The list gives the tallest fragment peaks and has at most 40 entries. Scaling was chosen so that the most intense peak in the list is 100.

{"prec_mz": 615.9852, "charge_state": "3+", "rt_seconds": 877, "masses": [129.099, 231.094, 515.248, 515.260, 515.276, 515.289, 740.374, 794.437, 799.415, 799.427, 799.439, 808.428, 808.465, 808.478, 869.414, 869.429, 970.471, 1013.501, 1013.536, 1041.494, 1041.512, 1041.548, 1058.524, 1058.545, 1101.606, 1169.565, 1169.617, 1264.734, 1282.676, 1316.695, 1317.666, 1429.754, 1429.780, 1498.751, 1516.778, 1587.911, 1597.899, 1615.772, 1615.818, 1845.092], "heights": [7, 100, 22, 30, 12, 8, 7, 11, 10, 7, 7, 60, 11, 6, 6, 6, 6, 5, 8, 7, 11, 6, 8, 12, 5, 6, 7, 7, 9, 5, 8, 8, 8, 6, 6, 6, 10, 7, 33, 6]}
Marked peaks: 231.094 -> y2 +PD, 515.260 -> b4, 740.374 -> b6 +PQ, 869.414 -> b7 +E, 970.471 -> b8 +T, 1041.494 -> b9 +A, 1169.565 -> b10 +K, 1282.676 -> b11 +L, 1429.754 -> b12 +F, 1516.778 -> b13 +S, 1615.818 -> b14 +V, 808.428 -> b14^2+, 1498.751 -> b13-18, 799.415 -> b14-18^2+, 1013.501 -> a9
Putative peptide: DRKDPQETAKLFSVPD, probability 99%
Modifications: none
Formula: C80H128N22O28
Intensity explained: 59%
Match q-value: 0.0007
From protein: Major vault protein (MVP, Q14764)
Location: 551-566
Species: Homo sapiens
Residues the ladder does not order: D1-D4, P5-Q6, P15-D16

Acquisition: The sample was prepared from Homo sapiens. Sample conditions: run type: fraction series; strain: IHW09060; material: HLA-homozygous B lymphoblastoid cells; medium: RPMI with 15% fetal bovine serum and sodium pyruvate; extract: HLA-DQ-bound peptides (SPVL3 antibody affinity eluate); fraction: RP-HPLC fraction 21. No digest: the peptides were measured without adding a protease. The data come from TripleTOF 5600.